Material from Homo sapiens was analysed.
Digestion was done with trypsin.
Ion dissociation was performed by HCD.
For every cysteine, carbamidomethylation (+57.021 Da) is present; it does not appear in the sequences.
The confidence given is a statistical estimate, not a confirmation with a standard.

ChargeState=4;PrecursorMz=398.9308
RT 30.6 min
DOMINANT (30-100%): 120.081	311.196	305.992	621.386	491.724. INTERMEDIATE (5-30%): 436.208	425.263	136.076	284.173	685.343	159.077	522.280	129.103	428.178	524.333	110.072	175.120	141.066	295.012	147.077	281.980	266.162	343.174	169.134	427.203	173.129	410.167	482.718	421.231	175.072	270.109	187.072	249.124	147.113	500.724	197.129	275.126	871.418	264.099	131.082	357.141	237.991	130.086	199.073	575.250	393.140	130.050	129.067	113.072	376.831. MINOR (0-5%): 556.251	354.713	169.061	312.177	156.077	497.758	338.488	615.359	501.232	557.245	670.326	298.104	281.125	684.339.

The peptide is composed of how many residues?
A total of 14 residues.

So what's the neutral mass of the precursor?
It comes to 1591.694 Da, via (m/z − 1.00728) × 4.

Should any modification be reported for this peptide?
No, there is none to report.

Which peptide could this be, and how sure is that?
1. GTESAFEGEYTHHK - 0.99

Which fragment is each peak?
110.072 is immonium H, 120.081 is immonium F, 129.103 is y1-H2O, 130.086 is y1-NH3, 131.082 is a2, 136.076 is immonium Y, 141.066 is b2-H2O, 147.113 is y1, 159.077 is b2, 169.061 is int(EG-H2O), 187.072 is int(EG), 266.162 is y2-H2O, 270.109 is b3-H2O, 275.126 is int(HH), 284.173 is y2, 343.174 is y5(2+), 357.141 is b4-H2O, 421.231 is y3, 427.203 is y7-H2O(2+), 428.178 is b5-H2O, 436.208 is y7(2+), 491.724 is y8-H2O(2+), 500.724 is y8(2+), 522.280 is y4, 575.250 is b6-H2O, 685.343 is y5

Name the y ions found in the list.
y1, y2, y3, y4, y5, y7 and y8.

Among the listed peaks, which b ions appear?
b2.

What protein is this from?
Methionine-R-sulfoxide reductase B3 (MSRB3, Q8IXL7), residues 66 to 79.

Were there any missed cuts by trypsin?
There are none.